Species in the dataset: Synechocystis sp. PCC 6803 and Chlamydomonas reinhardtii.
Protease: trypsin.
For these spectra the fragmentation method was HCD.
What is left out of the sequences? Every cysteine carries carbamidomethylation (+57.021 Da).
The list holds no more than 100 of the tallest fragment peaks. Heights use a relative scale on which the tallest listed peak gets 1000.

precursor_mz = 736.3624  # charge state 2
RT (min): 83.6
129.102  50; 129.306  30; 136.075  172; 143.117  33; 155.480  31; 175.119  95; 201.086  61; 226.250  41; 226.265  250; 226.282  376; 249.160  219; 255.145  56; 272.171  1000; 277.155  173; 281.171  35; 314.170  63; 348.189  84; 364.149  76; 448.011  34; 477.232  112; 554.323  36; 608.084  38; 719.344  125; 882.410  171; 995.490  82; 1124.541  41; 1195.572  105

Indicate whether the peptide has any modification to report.
Nope.

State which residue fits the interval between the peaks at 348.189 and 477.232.
The gap equals 129.043 and corresponds to glutamate (E), which has a residue mass of 129.043.

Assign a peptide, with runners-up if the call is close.
LYAEIYGAGFDPR
Estimated probability: 99%

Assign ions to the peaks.
- y1, 175.119
- y2, 272.171
- y7, 719.344
- y8, 882.410
- y9, 995.490
- y10, 1124.541
- y11, 1195.572
- b2, 277.155
- b3, 348.189
- b4, 477.232
- y2-NH3, 255.145
- a2, 249.160
- int(AE), 201.086
- int(AEI), 314.170
- int(YAE), 364.149
- imm. Y, 136.075

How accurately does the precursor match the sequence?
Theory gives m/z 736.3644; the error is then -2.8 ppm.

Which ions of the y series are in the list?
y1, y2, y7, y8, y9, y10 and y11.

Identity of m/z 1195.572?
m/z: 1195.572 | Ion: y11 | Description: the last 11 residues (AEIYGAGFDPR), charge 1+